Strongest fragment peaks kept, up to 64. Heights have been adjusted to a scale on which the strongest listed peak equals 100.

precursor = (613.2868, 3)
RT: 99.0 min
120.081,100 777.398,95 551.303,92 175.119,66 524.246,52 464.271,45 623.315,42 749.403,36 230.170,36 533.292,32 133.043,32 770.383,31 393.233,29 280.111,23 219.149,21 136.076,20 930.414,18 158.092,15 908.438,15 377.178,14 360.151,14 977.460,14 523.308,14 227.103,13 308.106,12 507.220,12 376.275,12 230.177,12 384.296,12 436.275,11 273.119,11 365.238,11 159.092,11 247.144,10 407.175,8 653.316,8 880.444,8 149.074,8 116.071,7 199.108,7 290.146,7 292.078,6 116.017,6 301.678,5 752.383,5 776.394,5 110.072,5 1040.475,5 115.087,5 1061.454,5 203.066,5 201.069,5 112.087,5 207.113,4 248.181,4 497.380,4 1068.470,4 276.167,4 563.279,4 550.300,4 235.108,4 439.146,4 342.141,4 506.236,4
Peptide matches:
#1 (tmt)-YASPEMC(cam)FVFSDR [99%]
PTMs: a TMT 6/10/11-plex tag on the N-terminus and carbamidomethylation on C7
Molecular formula: C79[13C]4H121N18[15N]O24S2
Explained intensity: 87%
Backbone bonds with an ion: 11 of 12
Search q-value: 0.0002
Protein match: Adenylosuccinate lyase (ADSL, P30566)
Protein positions: 21-33
Observed mass: 1836.839 Da
Residues whose order the peaks leave open: P4-E5
Annotation:
120.081,100(immonium F) 777.398,95(b5) 551.303,92(b3) 175.119,66(y1) 524.246,52(y4) 464.271,45(b2) 623.315,42(y5) 749.403,36(a5) 230.170,36(intact tag) 533.292,32(b3-H2O) 133.043,32(immonium C(cam)) 770.383,31(y6) 393.233,29(b1) 280.111,23(internal-C(cam)F-CO) 219.149,21(internal-FV-CO) 136.076,20(immonium Y) 930.414,18(y7) 158.092,15(y1-NH3) 908.438,15(b6) 377.178,14(y3) 360.151,14(y3-NH3) 977.460,14(unknown) 523.308,14(a3) 227.103,13(internal-PE) 308.106,12(internal-C(cam)F) 507.220,12(y4-NH3) 376.275,12(unknown) 230.177,12(unknown) 384.296,12(unknown) 436.275,11(a2) 273.119,11(y2-NH3) 365.238,11(a1) 159.092,11(unknown) 247.144,10(internal-FV) 407.175,8(internal-C(cam)FV) 653.316,8(unknown) 880.444,8(a6) 149.074,8(unknown) 116.071,7(unknown) 199.108,7(internal-PE-CO) 290.146,7(y2) 292.078,6(internal-MC(cam)) 116.017,6(unknown) 301.678,5(unknown) 752.383,5(unknown) 776.394,5(unknown) 110.072,5(unknown) 1040.475,5(a7) 115.087,5(unknown) 1061.454,5(y8) 203.066,5(internal-SD) 201.069,5(unknown) 112.087,5(immonium R-NH3) 207.113,4(internal-FS-CO) 248.181,4(unknown) 497.380,4(unknown) 1068.470,4(b7) 276.167,4(unknown) 563.279,4(unknown) 550.300,4(unknown) 235.108,4(internal-FS) 439.146,4(internal-MC(cam)F) 342.141,4(unknown) 506.236,4(y4-H2O)

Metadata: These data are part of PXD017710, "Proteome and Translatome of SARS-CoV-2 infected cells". The specimen is from Homo sapiens. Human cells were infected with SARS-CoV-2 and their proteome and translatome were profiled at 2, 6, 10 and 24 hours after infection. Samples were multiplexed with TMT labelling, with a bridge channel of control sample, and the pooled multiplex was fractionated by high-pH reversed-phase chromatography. The proteins had been digested by trypsin. Tandem mass spectra were obtained on Q Exactive HF by means of HCD fragmentation.